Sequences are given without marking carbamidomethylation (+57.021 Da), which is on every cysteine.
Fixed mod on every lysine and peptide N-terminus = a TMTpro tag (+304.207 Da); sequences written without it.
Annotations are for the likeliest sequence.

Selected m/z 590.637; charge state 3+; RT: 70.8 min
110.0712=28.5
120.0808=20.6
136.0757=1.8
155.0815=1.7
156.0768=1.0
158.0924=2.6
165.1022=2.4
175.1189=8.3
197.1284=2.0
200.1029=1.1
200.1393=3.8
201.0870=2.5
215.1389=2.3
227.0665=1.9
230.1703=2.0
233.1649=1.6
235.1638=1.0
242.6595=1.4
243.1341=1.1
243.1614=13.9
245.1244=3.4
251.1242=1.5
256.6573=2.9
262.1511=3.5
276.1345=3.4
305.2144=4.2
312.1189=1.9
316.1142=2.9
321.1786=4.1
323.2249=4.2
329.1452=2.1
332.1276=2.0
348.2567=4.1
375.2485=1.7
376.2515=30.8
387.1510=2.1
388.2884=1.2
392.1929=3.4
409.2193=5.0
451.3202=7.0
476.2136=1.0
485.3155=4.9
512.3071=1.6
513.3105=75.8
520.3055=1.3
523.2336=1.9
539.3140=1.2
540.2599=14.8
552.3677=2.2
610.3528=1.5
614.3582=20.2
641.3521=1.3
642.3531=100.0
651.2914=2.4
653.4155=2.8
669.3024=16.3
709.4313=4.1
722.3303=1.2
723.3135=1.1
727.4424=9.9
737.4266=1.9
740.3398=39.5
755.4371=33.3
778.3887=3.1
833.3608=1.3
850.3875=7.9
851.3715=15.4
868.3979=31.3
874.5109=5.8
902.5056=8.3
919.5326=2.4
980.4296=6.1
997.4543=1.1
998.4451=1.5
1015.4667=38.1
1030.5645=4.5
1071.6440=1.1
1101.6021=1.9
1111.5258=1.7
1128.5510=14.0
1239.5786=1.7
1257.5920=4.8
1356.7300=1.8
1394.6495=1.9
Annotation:
y1+	175.1189
y2+	262.1511
y3+	409.2193
y4+	540.2599
y5+	669.3024
y6+	740.3398
y7+	868.3979
y8+	1015.4667
y9+	1128.5510
y10+	1257.5920
y11+	1394.6495
b1+	376.2515
b2+	513.3105
b3+	642.3531
b4+	755.4371
b5+	902.5056
b6+	1030.5645
b7+	1101.6021
y1-NH3+	158.0924
y2-NH3+	245.1244
y3-NH3+	392.1929
y4-NH3+	523.2336
y5-H2O+	651.2914
y6-H2O+	722.3303
y6-NH3+	723.3135
y7-H2O+	850.3875
y7-NH3+	851.3715
y8-H2O+	997.4543
y8-NH3+	998.4451
y9-NH3+	1111.5258
y10-H2O+	1239.5786
b4-H2O+	737.4266
a1+	348.2567
a2+	485.3155
a3+	614.3582
a4+	727.4424
a5+	874.5109
int QA	200.1029
int AE	201.0870
int EL-CO	215.1389
int EL	243.1341
int FQ	276.1345
int QAE	329.1452
int AEM	332.1276
int FQAE	476.2136
imm H	110.0712
imm F	120.0808
cleaved tag	305.2144
Interpretation: AHELFQAEMFSR - near certain, 99%
PTMs: only the fixed ones
Elemental formula: C73[13C]7H121N19[15N]2O22S
Calculated mass: 1768.8891 Da
Explained intensity: 86%
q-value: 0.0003
Measured neutral mass: 1768.889 Da
Residues the ladder does not order: none

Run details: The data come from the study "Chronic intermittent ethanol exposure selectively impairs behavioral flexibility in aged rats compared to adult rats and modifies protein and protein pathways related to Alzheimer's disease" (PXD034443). Taxon: Rattus norvegicus. The sample: material: hippocampus; time: young adult (8 weeks old at start); tmt mix: ethanol gavage and water gavage rats; fraction: 4. The protease here was trypsin. Note that the instrument was Q Exactive HF.